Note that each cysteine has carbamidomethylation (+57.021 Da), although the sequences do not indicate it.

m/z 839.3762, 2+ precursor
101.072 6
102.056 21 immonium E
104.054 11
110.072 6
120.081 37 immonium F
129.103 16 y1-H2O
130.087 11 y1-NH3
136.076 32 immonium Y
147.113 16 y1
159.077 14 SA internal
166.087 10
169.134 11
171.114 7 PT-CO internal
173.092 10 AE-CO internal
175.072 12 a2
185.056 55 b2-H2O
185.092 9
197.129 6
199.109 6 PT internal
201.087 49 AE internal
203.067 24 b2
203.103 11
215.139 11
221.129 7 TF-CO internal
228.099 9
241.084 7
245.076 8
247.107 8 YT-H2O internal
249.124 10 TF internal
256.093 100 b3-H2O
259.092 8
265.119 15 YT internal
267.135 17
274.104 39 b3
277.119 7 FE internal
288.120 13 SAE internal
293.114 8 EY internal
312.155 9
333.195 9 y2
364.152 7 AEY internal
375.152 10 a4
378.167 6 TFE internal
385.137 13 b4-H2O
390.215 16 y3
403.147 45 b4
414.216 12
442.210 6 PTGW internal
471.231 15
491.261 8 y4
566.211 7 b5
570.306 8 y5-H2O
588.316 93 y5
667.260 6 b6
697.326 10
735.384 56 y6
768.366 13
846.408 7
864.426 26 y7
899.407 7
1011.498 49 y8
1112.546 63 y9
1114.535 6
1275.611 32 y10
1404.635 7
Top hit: DSAEYTFEFPTGWK (0.99)
Chemical formula: C79H104N16O25 | Theoretical neutral mass: 1676.7359 Da | Mass error: +1.2 ppm | Share of listed intensity explained: 82% | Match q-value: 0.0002 | From protein: PsbP C-terminal domain-containing protein (AXG93_1823s1040, A0A176VY28) | Protein positions: 168-181 | Observed mass: 1676.738 Da

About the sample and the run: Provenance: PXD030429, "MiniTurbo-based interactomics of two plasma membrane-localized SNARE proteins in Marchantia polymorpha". Source species: Marchantia polymorpha. For digestion, trypsin was used. Note that the data were acquired on Q Exactive with HCD fragmentation.